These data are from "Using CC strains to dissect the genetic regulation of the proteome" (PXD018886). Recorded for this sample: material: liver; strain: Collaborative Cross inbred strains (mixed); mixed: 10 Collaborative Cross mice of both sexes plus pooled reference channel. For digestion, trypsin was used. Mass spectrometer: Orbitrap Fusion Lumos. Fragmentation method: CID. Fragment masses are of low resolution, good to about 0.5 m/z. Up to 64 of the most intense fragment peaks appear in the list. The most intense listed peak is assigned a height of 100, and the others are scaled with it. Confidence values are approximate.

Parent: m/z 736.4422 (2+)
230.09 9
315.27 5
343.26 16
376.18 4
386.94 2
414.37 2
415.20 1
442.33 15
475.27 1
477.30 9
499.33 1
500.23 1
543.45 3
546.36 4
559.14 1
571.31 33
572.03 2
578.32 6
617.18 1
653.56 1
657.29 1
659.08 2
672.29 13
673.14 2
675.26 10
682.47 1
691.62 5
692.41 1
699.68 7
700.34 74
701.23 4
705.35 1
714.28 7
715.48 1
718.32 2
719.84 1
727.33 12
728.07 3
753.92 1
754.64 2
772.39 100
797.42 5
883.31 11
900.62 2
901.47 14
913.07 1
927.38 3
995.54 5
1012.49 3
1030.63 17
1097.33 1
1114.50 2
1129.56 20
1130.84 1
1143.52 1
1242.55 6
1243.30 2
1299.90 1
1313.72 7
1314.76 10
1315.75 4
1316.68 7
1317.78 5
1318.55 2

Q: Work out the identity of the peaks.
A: 376.18 y1, 477.30 y2, 578.32 y3, 675.26 y4, 772.39 y5, 901.47 y6, 1030.63 y7, 1129.56 y8, 343.26 b1, 442.33 b2, 571.31 b3, 700.34 b4, 797.42 b5, 995.54 b7, 1012.49 y7-H2O, 315.27 a1, 543.45 a3, 672.29 a4, 727.33 precursor-H2O 2+, 701.23 b4 isotope

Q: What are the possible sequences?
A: (tmt)-LVEEPPTTK(tmt), probability 99%

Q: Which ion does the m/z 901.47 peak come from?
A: Peak m/z 901.47 -> y6: the last 6 residues (EPPTTK), charge 1+.

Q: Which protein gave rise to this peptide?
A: Ras-related protein Rab-32 (Rab32, Q9CZE3), residues 209 to 217.